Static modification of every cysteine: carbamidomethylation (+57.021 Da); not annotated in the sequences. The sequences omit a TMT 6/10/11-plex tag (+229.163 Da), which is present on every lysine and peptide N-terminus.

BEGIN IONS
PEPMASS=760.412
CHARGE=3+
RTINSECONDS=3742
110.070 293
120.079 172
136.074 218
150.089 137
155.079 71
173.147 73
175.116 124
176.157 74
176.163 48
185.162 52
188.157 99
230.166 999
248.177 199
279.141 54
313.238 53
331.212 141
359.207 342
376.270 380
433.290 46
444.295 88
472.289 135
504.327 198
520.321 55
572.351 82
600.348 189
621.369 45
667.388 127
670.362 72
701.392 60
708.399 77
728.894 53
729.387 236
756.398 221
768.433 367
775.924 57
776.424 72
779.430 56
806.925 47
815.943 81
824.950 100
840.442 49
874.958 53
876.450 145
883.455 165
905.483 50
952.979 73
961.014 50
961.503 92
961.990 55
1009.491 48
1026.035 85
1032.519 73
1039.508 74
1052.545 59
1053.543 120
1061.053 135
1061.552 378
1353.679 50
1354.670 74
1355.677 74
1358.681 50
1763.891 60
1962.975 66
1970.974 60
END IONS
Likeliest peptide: ELQEFYKDTYQK - confident
Modified residues: only the fixed ones
Chemical formula: C97[13C]12H166N19[15N]3O30
Calculated mass: 2278.2454 Da
Protein match: CD9 antigen (Cd9, P40240)
Position in protein: 118-129
Species: Mus musculus
Order not fixed by the main ion series: none
Peak labels: 230.166: whole tag; 376.270: y1+; 768.433: y4+; 359.207: b1+; 729.387: b4+; 756.398: b8++; 136.074: Y immonium; 504.327: y2+; 600.348: b3+; 120.079: F immonium; 883.455: y5+; 876.450: b5+; 331.212: a1+; 472.289: b2+; 667.388: y3+; 444.295: a2+; 572.351: a3+; 1039.508: b6+; 776.424: y8++ isotope; 701.392: a4+; 775.924: y8++; 961.014: y11++; 840.442: y9++; 806.925: b9++

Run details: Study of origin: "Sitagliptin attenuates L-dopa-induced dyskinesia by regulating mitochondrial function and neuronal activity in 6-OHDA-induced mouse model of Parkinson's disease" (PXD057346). The sample material stems from Mus musculus. Experimental condition: run type: fraction series; material: striatum; mixed conditions: vehicle + L-dopa and sitagliptin + L-dopa; fraction: fraction 01. The proteins underwent trypsin digestion. Run on Orbitrap Exploris 240, fragmented with HCD.